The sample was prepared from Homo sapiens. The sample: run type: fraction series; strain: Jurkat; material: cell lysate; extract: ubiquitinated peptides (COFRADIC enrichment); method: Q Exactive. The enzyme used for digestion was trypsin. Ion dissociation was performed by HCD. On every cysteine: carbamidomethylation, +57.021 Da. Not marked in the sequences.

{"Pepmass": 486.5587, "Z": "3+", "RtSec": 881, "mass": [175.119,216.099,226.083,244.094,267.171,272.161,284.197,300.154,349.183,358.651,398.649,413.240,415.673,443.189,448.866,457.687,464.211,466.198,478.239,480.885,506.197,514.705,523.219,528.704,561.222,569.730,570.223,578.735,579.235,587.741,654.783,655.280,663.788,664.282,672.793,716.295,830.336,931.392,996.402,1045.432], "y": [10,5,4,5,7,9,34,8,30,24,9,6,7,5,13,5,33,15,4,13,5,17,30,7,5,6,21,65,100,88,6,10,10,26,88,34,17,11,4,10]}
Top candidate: [Acetyl]-LKENTNHDDSSR 90% or LK[Acetyl]ENTNHDDSSR 5%
Localization is not certain.
Elemental formula: C57H92N20O25
Calculated mass: 1456.6542 Da
Share of listed intensity explained: 71%
Cleavages seen: 9 of 11
From protein: Chromodomain-helicase-DNA-binding protein 1 (CHD1, O14646)
Protein positions: 1530-1541
Organism: Homo sapiens
Order taken from the database: L1-K2
Identified fragments under the best match: y5 579.235 | y10^2+ 587.741 | y10-H2O^2+ 578.735 | y6 716.295 | b2 284.197 | y4 464.211 | y9^2+ 523.219 | y3 349.183 | y6^2+ 358.651 | y9-NH3^2+ 514.705 | y7 830.336 | y8^2+ 466.198 | precursor-NH3^3+ 480.885 | y8 931.392 | y9 1045.432 | y1 175.119 | b2-NH3 267.171 | y7^2+ 415.673 | b3 413.240 | int. EN 244.094 | y5-H2O 561.222 | y8-NH3^2+ 457.687 | int. NT 216.099 | int. EN-H2O 226.083